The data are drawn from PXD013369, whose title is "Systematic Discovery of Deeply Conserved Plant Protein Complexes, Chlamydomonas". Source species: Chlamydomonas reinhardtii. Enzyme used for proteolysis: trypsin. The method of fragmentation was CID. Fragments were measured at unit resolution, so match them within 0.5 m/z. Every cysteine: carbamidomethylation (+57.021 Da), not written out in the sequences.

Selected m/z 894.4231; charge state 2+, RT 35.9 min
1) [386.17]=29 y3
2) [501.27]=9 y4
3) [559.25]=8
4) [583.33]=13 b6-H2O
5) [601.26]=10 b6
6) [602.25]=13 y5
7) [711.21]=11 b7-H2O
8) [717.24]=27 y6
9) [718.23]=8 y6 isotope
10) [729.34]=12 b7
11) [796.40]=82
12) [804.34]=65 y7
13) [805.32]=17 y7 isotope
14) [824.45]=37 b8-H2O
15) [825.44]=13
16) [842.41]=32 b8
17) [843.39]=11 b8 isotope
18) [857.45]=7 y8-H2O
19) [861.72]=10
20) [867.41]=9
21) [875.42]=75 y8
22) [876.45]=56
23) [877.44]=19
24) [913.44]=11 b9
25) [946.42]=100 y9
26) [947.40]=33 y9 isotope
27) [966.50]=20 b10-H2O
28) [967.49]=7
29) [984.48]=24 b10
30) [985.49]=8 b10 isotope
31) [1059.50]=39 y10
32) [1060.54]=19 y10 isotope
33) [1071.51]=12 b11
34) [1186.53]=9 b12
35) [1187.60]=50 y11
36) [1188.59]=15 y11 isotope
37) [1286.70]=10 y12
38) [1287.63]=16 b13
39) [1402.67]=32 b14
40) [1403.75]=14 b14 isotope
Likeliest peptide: ATVDDVQIAASDTDPNR - high, 99%
Mods: none
Chemical formula: C72H118N22O31
Monoisotopic mass: 1786.8333 Da
Explained intensity: 79%
Bond coverage: 10 of 16
From protein: Proteasome activator Blm10 mid region domain-containing protein (CHLRE_14g628702v5, A0A2K3CYI3)
Neutral mass: 1786.832 Da
Residues whose order the peaks leave open: A1-D5, P15-R17